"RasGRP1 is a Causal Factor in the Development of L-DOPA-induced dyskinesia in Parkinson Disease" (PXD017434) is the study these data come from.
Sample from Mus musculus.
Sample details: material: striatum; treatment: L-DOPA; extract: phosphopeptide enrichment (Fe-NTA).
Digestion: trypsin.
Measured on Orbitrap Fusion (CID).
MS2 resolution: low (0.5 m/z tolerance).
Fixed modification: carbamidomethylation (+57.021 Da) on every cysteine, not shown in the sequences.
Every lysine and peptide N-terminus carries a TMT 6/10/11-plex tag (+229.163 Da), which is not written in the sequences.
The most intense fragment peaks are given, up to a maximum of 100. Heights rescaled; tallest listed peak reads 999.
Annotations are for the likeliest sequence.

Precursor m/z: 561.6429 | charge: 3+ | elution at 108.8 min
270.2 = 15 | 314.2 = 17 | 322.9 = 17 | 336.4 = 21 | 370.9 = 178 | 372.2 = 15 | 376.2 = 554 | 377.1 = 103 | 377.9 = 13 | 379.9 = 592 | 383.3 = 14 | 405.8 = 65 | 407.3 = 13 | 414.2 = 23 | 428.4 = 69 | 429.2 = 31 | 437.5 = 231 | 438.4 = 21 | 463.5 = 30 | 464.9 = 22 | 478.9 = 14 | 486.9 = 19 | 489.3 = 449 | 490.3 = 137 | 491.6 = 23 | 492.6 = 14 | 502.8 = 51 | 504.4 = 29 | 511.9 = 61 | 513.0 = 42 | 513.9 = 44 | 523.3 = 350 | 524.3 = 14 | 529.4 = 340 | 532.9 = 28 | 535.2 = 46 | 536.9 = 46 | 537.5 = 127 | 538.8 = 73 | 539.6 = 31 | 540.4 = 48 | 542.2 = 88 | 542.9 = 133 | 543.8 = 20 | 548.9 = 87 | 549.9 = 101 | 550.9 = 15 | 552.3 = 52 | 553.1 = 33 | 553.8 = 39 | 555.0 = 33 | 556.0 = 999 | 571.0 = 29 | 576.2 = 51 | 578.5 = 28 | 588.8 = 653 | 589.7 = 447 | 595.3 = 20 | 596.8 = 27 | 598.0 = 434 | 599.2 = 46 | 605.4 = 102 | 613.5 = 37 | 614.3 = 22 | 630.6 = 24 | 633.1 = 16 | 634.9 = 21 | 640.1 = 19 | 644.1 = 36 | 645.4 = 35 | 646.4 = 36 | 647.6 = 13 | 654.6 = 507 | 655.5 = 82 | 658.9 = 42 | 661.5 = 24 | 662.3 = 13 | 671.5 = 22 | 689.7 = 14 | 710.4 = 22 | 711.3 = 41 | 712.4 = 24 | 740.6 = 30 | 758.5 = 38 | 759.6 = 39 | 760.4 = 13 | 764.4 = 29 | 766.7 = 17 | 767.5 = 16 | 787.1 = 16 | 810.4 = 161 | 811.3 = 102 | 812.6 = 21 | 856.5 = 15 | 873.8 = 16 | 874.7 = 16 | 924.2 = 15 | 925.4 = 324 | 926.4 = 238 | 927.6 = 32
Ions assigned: {"376.2": "y1", "489.3": "y2", "661.5": "y4", "758.5": "y5", "379.9": "y5^2", "437.5": "y6^2", "711.3": "b4", "810.4": "b5", "925.4": "b6", "598.0": "b9^2", "654.6": "b10^2", "542.2": "y3-H2O", "370.9": "y5-H2O^2", "548.9": "b9-H3PO4^2", "588.8": "b9-H2O^2", "605.4": "b10-H3PO4^2", "529.4": "p-H3PO4^3", "556.0": "p-H2O^3", "377.1": "y1 M+1", "490.3": "y2 M+1", "811.3": "b5 M+1", "926.4": "b6 M+1"}
Candidate sequences:
  SQS[+79.9663]VVDPTALK - good
  S[+79.9663]QSVVDPTALK - speculative
Same sequence; the site is what is uncertain.
Mods: phosphorylation on S3
Cleavages seen: 6 of 10
From protein: Clavesin-2 (Clvs2, Q8BG92)
Position in protein: 300-310
Taxon: Mus musculus